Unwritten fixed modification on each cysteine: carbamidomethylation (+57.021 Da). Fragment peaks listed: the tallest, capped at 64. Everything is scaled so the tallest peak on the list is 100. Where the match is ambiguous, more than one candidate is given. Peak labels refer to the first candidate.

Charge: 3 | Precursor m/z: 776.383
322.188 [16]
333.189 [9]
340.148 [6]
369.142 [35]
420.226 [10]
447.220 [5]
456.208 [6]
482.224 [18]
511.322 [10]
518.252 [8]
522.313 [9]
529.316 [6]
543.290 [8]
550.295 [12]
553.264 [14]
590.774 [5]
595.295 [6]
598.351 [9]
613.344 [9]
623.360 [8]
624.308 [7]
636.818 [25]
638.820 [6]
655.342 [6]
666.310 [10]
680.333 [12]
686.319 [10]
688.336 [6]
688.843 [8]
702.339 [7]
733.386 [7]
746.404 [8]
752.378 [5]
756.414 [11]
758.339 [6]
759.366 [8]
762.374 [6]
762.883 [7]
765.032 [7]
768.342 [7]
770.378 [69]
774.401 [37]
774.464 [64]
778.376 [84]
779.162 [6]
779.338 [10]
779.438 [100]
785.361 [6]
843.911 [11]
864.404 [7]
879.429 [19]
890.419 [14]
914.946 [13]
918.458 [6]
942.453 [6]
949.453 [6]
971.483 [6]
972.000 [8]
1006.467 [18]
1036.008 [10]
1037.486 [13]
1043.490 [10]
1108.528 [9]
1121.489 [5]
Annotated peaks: y4+ = 522.313, y5+ +T = 623.360, y11++ = 688.843, y12++ +F = 762.374, y13++ +Y = 843.911, y14++ +A = 879.429, y15++ +A = 914.946, y16++ +L = 971.483, y17++ +E = 1036.008, y11-NH3++ = 680.333, b3-NH3+ = 369.142, b4-NH3+ = 482.224, b5-NH3+ = 553.264, p-H2O+++ = 770.378, y12++ isotope = 762.883
First choice: QQELAAYFTHCNLQTPHLR
Match confidence: 99%
Mods: only the fixed ones
Chemical formula: C102H155N31O30S
Theoretical neutral mass: 2326.1277 Da
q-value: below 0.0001
Precursor neutral mass: 2326.127 Da
Stretches of unproven order: T9-Q14, P16-R19

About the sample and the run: Sample species: Arabidopsis thaliana. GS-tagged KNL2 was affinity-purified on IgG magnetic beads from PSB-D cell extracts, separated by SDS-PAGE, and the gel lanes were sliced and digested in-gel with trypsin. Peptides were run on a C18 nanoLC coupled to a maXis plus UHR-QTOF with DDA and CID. Conditions of this sample: extract: IgG bead affinity purification, in-gel tryptic digest. Proteins were cut into peptides with trypsin. Instrument: maXis.